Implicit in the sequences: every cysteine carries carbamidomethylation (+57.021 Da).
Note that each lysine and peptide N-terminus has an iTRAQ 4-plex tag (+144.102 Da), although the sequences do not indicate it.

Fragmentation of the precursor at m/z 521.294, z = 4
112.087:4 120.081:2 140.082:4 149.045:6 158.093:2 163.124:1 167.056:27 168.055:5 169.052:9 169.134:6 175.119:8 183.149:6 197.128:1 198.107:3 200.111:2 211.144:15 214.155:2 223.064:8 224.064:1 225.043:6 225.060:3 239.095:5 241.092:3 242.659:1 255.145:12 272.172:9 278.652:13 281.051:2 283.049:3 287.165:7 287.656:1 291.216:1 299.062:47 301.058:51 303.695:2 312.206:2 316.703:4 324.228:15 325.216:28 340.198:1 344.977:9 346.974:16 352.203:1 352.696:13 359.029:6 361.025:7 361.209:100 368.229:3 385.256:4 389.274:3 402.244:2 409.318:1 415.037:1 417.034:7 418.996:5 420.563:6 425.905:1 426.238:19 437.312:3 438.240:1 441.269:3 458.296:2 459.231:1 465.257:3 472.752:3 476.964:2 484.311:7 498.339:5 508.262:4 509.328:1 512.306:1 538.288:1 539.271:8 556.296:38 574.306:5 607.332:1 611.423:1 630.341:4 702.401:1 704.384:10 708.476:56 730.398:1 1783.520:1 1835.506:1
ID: RAS(ph)DPVRRPDPLILPR (confidence 0.99)
Theoretical neutral mass: 2081.1381 Da
Intensity explained: 26%
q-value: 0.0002
From protein: Zinc finger protein GLI2 (Gli2, Q0VGT2)
Protein positions: 954-969
Organism: Mus musculus
Peaks accounted for:
- 708.476: y6
- 556.296: b4-98
- 324.228: int PLI
- 278.652: b4-98^2
- 255.145: y2-17
- 272.172: y2
- 175.119: y1
- 498.339: y4
- 112.087: immonium R-17
- 385.256: y3
- 437.312: int PLIL
- 368.229: y3-17
- 441.269: b3-98
- 476.964: y12^3
- 158.093: y1-17
- 509.328: int PVRR
- 611.423: y5

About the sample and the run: The biological material was derived from Mus musculus. Protease for the digest: trypsin. Mass spectrometer: Q Exactive.